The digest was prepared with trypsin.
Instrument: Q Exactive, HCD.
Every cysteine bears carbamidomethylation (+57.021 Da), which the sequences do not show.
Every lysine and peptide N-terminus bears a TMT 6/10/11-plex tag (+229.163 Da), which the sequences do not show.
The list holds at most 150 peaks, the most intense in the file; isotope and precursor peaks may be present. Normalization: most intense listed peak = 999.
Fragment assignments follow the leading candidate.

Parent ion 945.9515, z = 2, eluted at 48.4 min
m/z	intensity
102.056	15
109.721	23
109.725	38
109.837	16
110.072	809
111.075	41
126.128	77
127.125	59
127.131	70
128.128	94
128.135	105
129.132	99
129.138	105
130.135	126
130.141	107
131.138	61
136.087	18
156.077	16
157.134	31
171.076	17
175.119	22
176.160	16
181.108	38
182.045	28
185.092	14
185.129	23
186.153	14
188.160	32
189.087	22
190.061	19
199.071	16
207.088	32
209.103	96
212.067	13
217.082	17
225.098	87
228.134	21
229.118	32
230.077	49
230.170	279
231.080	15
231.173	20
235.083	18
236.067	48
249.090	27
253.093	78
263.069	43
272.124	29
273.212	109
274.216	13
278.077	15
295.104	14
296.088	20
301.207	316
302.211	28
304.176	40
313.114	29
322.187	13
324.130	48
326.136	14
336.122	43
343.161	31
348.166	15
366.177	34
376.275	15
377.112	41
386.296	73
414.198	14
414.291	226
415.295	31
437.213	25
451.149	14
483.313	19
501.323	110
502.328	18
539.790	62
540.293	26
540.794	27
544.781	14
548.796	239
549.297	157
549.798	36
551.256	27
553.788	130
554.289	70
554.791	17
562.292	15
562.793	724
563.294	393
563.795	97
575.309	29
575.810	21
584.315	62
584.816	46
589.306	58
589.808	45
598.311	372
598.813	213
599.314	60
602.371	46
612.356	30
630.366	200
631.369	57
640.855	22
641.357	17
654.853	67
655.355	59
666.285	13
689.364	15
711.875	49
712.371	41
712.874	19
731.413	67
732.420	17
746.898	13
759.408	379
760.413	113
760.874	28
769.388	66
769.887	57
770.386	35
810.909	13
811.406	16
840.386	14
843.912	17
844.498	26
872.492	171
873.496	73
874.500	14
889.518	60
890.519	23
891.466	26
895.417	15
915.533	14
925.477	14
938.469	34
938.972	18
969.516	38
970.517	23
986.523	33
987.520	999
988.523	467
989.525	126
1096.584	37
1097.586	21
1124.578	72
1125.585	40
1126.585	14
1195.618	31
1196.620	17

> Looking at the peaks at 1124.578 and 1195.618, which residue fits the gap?
That is a gap of 71.040, so it matches alanine (A) (residue mass 71.037).

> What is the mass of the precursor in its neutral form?
Mass (neutral) 1889.888 Da, computed as (m/z − 1.00728) × 2.

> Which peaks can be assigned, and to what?
301.21: b(1) +A
414.29: b(2) +I
501.32: b(3) +S
630.37: b(4) +E
759.41: b(5) +E
872.49: b(6) +L
987.52: b(7) +D
1124.58: b(8) +H
562.79: b(8)++
1195.62: b(9) +A
598.31: b(9)++
654.85: b(10)++ +L
711.88: b(11)++ +N
769.39: b(12)++ +D
189.09: y(2)-H2O
336.12: y(3)-H2O
451.15: y(4)-H2O
840.39: y(8)-CH4SO
483.31: b(3)-H2O
612.36: b(4)-H2O
969.52: b(7)-H2O
553.79: b(8)-H2O++
589.31: b(9)-H2O++
760.87: b(12)-NH3++
273.21: a(1)
386.30: a(2)
602.37: a(4)
731.41: a(5)
844.50: a(6)
1096.58: a(8)
157.13: AL-CO internal
181.11: HA-CO internal
185.13: AL internal
199.07: SE-H2O internal
209.10: HA internal
217.08: SE internal
225.10: DH-CO internal
228.13: LN internal
229.12: LD internal
230.08: ND internal
231.08: M(+15.99)T-H2O internal
249.09: M(+15.99)T internal
253.09: DH internal
263.07: DM(+15.99) internal
322.19: HAL internal
324.13: DHA internal
343.16: LND internal
366.18: LDH internal
377.11: NDM(+15.99) internal
414.20: ALND internal
437.21: LDHA internal
102.06: immonium E
110.07: immonium H
230.17: whole tag
126.13: reporter
127.13: reporter
127.13: reporter
128.13: reporter
128.14: reporter
129.13: reporter
129.14: reporter
130.14: reporter
130.14: reporter
131.14: reporter
111.08: immonium H iso1
231.17: whole tag iso1
274.22: a(1) iso1
302.21: b(1) iso1
415.30: b(2) iso1
502.33: b(3) iso1
554.29: b(8)-H2O++ iso1
554.79: b(8)-H2O++ iso2
563.29: b(8)++ iso1
563.80: b(8)++ iso2
589.81: b(9)-H2O++ iso1
598.81: b(9)++ iso1
599.31: b(9)++ iso2
631.37: b(4) iso1
655.36: b(10)++ iso1
712.37: b(11)++ iso1
712.87: b(11)++ iso2
732.42: a(5) iso1
760.41: b(5) iso1
769.89: b(12)++ iso1
770.39: b(12)++ iso2
873.50: b(6) iso1
874.50: b(6) iso2
970.52: b(7)-H2O iso1
988.52: b(7) iso1
989.53: b(7) iso2
1097.59: a(8) iso1
1125.59: b(8) iso1
1126.59: b(8) iso2
1196.62: b(9) iso1

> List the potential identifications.
  AISEELDHALNDM(+15.99)TS (very high)